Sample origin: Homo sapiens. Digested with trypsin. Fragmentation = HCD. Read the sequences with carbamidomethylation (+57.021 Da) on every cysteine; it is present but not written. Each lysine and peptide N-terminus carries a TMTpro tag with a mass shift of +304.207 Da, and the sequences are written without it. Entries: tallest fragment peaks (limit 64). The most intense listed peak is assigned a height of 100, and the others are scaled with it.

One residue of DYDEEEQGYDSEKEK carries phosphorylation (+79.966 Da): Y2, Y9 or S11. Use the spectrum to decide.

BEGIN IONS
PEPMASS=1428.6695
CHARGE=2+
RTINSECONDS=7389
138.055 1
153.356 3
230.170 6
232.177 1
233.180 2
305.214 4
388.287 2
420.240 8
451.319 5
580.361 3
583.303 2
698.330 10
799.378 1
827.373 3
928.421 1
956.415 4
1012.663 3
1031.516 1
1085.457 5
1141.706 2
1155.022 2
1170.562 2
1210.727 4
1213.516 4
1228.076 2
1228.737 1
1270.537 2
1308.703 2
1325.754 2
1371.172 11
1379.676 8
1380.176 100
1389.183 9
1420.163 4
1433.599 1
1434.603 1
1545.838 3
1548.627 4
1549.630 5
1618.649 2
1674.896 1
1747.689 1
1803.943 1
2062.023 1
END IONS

On the basis of y5 at 1308.703, b9 at 1433.599 and b10 at 1548.627, the site that fits is S11, not Y9. Ion evidence (b3 at 698.330, b5 at 956.415 and b6 at 1085.457) fits S11, not Y2. Modification site S11, peptide DYDEEEQGYDS[+79.9663]EKEK.

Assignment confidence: 0.99
Assignments: 698.330 (b3), 420.240 (b1), 1379.676 (prec-H3PO4²⁺), 451.319 (y1), 1549.630 (b10 isotope), 1085.457 (b6), 1210.727 (y5-H3PO4), 956.415 (b5), 305.214 (tag ion), 1213.516 (b7), 1420.163 (prec-NH3²⁺), 1548.627 (b10), 827.373 (b4), 1012.663 (y3), 580.361 (y2), 1545.838 (y8-H3PO4), 1141.706 (y4), 1325.754 (y6-H3PO4), 583.303 (b2), 1308.703 (y5), 1270.537 (b8), 1434.603 (b9 isotope), 1433.599 (b9), 799.378 (a4), 928.421 (a5)